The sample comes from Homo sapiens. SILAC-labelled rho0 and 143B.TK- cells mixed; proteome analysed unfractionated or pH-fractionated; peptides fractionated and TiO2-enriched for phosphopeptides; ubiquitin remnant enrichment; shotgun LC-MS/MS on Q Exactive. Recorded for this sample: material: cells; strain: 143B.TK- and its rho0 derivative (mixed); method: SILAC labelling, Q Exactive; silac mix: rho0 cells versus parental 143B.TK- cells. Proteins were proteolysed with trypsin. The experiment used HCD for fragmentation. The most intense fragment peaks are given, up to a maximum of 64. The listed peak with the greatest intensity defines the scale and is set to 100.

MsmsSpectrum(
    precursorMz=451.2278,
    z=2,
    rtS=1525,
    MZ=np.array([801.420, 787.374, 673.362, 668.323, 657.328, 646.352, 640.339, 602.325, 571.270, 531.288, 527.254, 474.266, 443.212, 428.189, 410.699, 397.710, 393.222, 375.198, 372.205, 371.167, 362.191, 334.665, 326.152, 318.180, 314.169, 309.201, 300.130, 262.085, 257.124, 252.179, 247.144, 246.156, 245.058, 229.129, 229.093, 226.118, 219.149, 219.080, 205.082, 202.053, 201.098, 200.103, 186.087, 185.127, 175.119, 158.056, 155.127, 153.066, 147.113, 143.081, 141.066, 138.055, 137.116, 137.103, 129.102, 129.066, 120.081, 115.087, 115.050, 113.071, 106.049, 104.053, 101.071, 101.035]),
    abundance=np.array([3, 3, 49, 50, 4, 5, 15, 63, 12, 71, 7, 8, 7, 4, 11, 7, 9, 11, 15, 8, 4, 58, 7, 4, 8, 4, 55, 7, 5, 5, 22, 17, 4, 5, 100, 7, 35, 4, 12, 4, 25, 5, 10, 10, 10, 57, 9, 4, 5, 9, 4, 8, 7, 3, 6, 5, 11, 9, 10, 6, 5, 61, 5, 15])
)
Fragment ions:
y1 +R: 175.119
y2 +A: 246.156
y3 +E: 375.198
y4 +V: 474.266
y5 +G: 531.288
y6 +A: 602.325
y7 +A: 673.362
y9 +GA: 801.420
b1 +(carb)-G: 101.035
b2 +G: 158.056
b3 +A: 229.093
b4 +A: 300.130
b5 +A: 371.167
b6 +G: 428.189
b7 +V: 527.254
y2-NH3: 229.129
a3: 201.098
internal GA-CO: 101.071
internal AA-CO: 115.087
internal GA: 129.066
internal AA: 143.081
internal GAA: 200.103
Best hit: (carb)-GGAAAGVEAR
Assignment confidence: very strong
Not ruled out: nothing close
Theoretical neutral mass: 900.4413 Da | Intensity explained: 53% | Cleavages seen: 9 of 9 | From protein: Mitochondrial carrier homolog 1 (MTCH1, Q9NZJ7) | Taxon: Homo sapiens | Neutral mass: 900.441 Da | Order not fixed by the main ion series: none